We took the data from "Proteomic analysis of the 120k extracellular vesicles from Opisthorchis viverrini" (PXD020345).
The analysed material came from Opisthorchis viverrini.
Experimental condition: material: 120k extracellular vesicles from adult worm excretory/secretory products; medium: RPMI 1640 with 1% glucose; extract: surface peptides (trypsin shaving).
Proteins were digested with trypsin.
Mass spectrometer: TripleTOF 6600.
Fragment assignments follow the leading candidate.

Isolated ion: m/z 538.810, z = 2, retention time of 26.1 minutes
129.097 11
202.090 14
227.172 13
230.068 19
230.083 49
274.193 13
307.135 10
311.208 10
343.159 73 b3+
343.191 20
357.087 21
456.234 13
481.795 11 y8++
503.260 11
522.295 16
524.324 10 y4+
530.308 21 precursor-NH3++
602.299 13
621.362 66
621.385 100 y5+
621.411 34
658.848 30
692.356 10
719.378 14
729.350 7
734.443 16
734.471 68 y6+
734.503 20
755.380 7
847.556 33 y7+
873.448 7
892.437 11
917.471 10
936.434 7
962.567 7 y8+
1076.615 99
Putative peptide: NDILPLHVR
Match probability: 99%
Molecular formula: C48H81N15O13; Intensity explained: 36%; Bonds covered: 5 of 8